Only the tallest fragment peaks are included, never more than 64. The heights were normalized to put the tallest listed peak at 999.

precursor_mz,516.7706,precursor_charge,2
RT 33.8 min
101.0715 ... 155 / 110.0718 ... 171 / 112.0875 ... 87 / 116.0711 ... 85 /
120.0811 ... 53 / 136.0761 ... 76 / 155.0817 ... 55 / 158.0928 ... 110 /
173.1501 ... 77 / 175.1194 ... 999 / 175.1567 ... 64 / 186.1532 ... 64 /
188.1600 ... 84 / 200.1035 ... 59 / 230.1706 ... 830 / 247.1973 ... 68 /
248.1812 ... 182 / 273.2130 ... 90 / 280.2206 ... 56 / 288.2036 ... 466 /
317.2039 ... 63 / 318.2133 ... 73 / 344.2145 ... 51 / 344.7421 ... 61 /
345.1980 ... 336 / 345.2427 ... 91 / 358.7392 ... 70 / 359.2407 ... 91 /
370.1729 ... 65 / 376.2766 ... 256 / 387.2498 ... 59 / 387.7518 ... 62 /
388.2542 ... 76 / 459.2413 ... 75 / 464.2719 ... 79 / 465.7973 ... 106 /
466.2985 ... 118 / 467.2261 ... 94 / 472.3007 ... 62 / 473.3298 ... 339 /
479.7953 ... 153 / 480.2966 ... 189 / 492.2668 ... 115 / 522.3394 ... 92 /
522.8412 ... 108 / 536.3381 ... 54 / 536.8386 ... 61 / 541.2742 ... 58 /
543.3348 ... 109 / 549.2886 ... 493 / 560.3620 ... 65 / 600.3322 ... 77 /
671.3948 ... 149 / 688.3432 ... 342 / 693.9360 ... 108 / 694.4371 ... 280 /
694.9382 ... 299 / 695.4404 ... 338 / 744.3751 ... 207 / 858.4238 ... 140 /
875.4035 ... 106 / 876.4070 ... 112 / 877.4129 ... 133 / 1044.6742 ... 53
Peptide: (+229.16)-DFGPPDR
Conf.: likely
Runners-up: none
Assignments:
immonium R-NH3	112.09
immonium F	120.08
y1-NH3	158.09
y1	175.12
cleaved tag	230.17
a1	317.20
b1	345.20
y3-NH3	370.17
a2	464.27
y4-NH3	467.23
b2	492.27
y5	541.27
b3	549.29
y6	688.34
b6	858.42

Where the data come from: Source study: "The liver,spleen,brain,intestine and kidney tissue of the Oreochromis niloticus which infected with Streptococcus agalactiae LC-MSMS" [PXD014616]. The material is from Oreochromis niloticus niloticus. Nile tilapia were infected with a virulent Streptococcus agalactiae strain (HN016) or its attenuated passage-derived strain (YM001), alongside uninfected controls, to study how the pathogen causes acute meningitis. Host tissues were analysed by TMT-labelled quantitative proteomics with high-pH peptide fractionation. Sample conditions: fraction: 5. Digestion enzyme: trypsin. Measured on Q Exactive (HCD).